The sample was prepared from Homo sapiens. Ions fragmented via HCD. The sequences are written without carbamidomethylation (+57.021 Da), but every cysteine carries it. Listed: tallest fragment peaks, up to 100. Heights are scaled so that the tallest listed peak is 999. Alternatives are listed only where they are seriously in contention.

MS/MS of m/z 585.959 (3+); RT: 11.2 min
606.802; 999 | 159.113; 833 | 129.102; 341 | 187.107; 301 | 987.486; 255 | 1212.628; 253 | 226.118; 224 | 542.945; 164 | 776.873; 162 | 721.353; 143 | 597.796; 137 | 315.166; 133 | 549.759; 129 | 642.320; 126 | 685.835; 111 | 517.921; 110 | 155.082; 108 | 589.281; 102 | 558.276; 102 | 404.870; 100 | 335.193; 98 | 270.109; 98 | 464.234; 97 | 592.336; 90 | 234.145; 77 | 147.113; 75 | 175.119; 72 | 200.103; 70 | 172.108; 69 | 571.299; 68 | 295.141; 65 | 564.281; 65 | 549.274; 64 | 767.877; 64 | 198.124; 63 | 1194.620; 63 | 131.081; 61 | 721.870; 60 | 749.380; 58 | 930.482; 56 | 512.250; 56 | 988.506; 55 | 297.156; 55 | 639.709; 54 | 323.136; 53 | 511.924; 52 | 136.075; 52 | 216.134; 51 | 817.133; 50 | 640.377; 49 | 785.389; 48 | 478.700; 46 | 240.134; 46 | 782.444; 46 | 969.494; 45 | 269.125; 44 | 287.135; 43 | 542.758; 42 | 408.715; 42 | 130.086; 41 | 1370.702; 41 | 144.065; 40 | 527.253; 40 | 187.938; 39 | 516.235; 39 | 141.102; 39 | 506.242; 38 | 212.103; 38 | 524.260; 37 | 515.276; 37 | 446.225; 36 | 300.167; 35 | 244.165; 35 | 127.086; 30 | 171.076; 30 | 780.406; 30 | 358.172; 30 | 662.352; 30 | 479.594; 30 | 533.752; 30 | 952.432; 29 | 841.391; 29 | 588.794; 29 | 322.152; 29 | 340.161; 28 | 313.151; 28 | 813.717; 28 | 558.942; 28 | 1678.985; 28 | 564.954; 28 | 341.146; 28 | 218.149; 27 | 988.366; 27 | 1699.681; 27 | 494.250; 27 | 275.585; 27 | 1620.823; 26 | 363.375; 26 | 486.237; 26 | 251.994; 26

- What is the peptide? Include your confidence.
  1) SVQASAPQGNSHKETSK (prob. 0.99)

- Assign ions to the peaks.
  [(129.102, "y1-H2O+"), (130.086, "y1-NH3+"), (147.113, "y1+"), (159.113, "a2+"), (172.108, "QA-CO internal"), (187.107, "b2+"), (198.124, "PQ-CO internal"), (200.103, "QA internal"), (216.134, "y2-H2O+"), (226.118, "PQ internal"), (234.145, "y2+"), (269.125, "QAS-H2O internal"), (287.135, "QAS internal"), (297.156, "b3-H2O+"), (315.166, "b3+"), (335.193, "y3+"), (358.172, "QASA internal"), (408.715, "y7++"), (446.225, "y4-H2O+"), (464.234, "y4+"), (494.250, "y9++"), (527.253, "b6-NH3+"), (549.274, "y10-H2O++"), (549.759, "y10-NH3++"), (558.276, "y10++"), (592.336, "y5+"), (597.796, "y11-H2O++"), (606.802, "y11++"), (642.320, "y12++"), (685.835, "y13++"), (721.353, "y14++"), (776.873, "y15-NH3++"), (785.389, "y15++"), (987.486, "y9+")]

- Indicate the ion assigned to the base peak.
  You are looking at y11++ at m/z 606.802, which corresponds to the last 11 residues (PQGNSHKETSK), charge 2+.